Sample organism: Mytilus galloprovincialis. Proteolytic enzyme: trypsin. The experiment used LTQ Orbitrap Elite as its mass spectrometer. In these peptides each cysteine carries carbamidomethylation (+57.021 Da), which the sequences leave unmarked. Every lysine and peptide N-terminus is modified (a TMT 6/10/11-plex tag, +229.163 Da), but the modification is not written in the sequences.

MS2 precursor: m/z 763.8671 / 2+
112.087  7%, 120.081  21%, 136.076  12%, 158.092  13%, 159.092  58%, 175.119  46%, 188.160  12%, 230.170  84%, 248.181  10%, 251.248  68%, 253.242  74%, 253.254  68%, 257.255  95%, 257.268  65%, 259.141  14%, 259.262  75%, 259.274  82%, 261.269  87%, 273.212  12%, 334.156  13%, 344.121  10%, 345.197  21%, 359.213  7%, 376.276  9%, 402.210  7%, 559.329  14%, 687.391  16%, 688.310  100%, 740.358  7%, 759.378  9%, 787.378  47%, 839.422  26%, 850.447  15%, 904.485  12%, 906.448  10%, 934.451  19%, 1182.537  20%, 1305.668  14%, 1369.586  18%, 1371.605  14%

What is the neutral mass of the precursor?
1525.720 Da, the result of (m/z minus 1.00728) times 2.

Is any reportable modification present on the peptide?
Modifications to report: none.

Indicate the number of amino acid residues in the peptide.
10 residues long.

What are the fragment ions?
175.119 = y1+; 740.358 = y5+; 839.422 = y6+; 1182.537 = y9+; 345.197 = b1+; 688.310 = b4+; 787.378 = b5+; 934.451 = b6+; 158.092 = y1-NH3+; 259.141 = y2-NH3+; 906.448 = a6+; 344.121 = internal-NND; 112.087 = immonium R-NH3; 120.081 = immonium F; 159.092 = immonium W; 230.170 = whole tag

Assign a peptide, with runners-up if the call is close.
DNNDVFWMTR
Confidence: 99%

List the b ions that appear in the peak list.
b1, b4, b5 and b6.

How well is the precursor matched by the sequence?
From the calculated m/z, 763.8666, an error of +0.7 ppm follows.